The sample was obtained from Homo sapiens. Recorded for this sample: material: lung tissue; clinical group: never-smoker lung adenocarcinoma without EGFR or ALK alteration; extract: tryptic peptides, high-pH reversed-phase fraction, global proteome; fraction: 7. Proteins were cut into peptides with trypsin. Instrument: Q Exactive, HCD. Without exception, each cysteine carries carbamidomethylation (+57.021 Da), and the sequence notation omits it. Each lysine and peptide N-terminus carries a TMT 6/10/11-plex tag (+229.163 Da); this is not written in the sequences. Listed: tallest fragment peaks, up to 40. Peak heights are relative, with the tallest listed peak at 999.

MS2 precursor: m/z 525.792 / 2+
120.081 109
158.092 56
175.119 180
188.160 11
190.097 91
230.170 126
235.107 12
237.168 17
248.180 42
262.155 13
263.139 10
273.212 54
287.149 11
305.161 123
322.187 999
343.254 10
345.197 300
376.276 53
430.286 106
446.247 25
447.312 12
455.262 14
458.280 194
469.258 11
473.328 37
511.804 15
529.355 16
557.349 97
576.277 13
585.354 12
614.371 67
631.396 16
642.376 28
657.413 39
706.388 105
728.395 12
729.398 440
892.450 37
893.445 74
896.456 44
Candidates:
- DIVGDFR	0.99
Modifications: only the fixed ones
Calculated mass: 1049.5708 Da
Backbone bonds with an ion: 6 of 6
Source protein: Mitochondrial enolase superfamily member 1 (ENOSF1, Q7L5Y1)
Taxon: Homo sapiens
Neutral mass: 1049.569 Da
Residues the ladder does not order: none
Fragment assignments: imm(F) = 120.081, y1-NH3 = 158.092, y1 = 175.119, whole tag = 230.170, y2-NH3 = 305.161, y2 = 322.187, b1 = 345.197, a2 = 430.286, b2 = 458.280, a3 = 529.355, b3 = 557.349, y5-NH3 = 576.277, b4 = 614.371, y6 = 706.388, b5 = 729.398